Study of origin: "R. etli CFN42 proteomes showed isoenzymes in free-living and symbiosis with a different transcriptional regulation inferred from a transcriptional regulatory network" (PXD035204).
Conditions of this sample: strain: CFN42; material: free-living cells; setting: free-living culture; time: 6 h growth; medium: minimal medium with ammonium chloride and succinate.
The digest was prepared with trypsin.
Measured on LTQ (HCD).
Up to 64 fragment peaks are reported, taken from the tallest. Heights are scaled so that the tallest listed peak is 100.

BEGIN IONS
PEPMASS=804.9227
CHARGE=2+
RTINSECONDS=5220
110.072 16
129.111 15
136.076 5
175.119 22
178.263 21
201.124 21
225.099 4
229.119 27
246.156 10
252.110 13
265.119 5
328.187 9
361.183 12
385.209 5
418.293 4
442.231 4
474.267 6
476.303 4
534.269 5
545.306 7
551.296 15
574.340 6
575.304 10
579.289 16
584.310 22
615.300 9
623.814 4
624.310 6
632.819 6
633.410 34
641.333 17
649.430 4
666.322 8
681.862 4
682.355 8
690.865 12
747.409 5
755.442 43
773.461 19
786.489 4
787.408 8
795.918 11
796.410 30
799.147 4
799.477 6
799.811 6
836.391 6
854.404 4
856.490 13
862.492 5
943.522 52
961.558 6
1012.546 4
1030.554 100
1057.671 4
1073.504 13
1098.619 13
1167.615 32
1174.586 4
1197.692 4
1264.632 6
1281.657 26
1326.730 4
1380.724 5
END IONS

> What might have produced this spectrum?
DIVNHSSTPIALGER, very high

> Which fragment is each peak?
175.12 is y1 | 361.18 is y3 | 474.27 is y4 | 545.31 is y5 | 755.44 is y7 | 856.49 is y8 | 943.52 is y9 | 1030.55 is y10 | 1167.62 is y11 | 584.31 is y11++ | 1281.66 is y12 | 641.33 is y12++ | 1380.72 is y13 | 690.87 is y13++ | 747.41 is y14++ | 229.12 is b2 | 328.19 is b3 | 442.23 is b4 | 579.29 is b5 | 666.32 is b6 | 854.40 is b8 | 1012.55 is y10-H2O | 575.30 is y11-H2O++ | 1264.63 is y12-NH3 | 632.82 is y12-NH3++ | 681.86 is y13-H2O++ | 682.36 is y13-NH3++ | 836.39 is b8-H2O | 201.12 is a2 | 551.30 is a5 | 795.92 is precursor-H2O++ | 796.41 is precursor-NH3++ | 225.10 is int. HS | 252.11 is int. NH | 110.07 is Imm-H

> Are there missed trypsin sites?
Missed sites: 0.

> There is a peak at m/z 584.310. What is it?
The peak at m/z 584.310 is assigned to y11++, which represents the last 11 residues (HSSTPIALGER), charge 2+.

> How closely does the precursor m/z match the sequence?
By calculation the m/z is 804.9206, which means an error of +2.6 ppm.

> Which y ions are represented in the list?
y1, y3, y4, y5, y7, y8, y9, y10, y11, y12, y13 and y14.